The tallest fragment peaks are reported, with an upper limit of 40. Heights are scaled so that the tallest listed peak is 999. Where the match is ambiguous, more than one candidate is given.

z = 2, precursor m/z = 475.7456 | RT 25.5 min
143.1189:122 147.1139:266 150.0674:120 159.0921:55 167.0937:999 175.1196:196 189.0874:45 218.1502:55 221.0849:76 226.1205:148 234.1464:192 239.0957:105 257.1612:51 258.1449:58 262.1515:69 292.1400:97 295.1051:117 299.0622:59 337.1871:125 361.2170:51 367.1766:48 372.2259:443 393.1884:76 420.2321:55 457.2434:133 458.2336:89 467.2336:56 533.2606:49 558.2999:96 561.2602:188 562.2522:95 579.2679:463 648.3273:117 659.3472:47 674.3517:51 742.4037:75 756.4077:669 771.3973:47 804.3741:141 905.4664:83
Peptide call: [Carbamidomethyl]-HPTWPQK
Est. probability: 0.55
Lower-ranked matches: H[Carbamidomethyl]PTWPQK 0.35
The peaks do not settle the modification site.
Protein: Collagen alpha-1(XVIII) chain (COL18A1, P39060)
Precursor neutral mass: 949.477 Da
Labelled peaks, taking the likeliest candidate: 147.1139 is y1; 372.2259 is y3; 558.2999 is y4; 659.3472 is y5; 756.4077 is y6; 292.1400 is b2; 393.1884 is b3; 579.2679 is b4; 804.3741 is b6; 257.1612 is y2-H2O; 258.1449 is y2-NH3; 561.2602 is b4-H2O; 167.0937 is a1; 467.2336 is parent-NH3^2+; 226.1205 is internal PQ; 159.0921 is Imm-W

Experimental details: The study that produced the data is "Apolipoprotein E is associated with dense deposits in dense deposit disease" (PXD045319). The specimen is from Homo sapiens. Sample conditions: material: laser-microdissected glomeruli (FFPE kidney biopsy); clinical group: C3 glomerulonephritis. enzyme=trypsin.